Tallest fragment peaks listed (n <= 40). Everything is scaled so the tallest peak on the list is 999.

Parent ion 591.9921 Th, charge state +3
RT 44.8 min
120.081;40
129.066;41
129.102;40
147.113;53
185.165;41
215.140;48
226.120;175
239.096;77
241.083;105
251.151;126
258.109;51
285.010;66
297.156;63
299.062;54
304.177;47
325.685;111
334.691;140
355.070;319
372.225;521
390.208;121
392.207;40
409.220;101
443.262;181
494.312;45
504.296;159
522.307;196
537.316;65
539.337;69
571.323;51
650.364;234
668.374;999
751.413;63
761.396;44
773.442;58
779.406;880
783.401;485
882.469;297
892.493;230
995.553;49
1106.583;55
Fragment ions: 147.113 y1, 372.225 y3, 443.262 y4, 571.323 y5, 668.374 y6, 334.691 y6 2+, 783.401 y7, 392.207 y7 2+, 882.469 y8, 995.553 y9, 251.151 b2, 409.220 b4, 522.307 b5, 650.364 b6, 325.685 b6 2+, 779.406 b7, 390.208 b7 2+, 892.493 b8, 1106.583 b10, 129.102 y1-H2O, 304.177 b3-H2O, 504.296 b5-H2O, 761.396 b7-H2O, 494.312 a5, 751.413 a7, 226.120 int(PQ), 258.109 int(QE), 297.156 int(PQA)
Putative peptide: HLASLQELVDPQAPQK [firm]
PTMs: none
Calculated mass: 1772.9421 Da
Mass error: +7.0 ppm
Cleavages seen: 12 of 15
Protein's organism: Homo sapiens
Residues the ladder does not order: H1-L2, A3-S4, P14-Q15

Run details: Sample source (organism): Homo sapiens. Tandem mass spectra were obtained by HCD.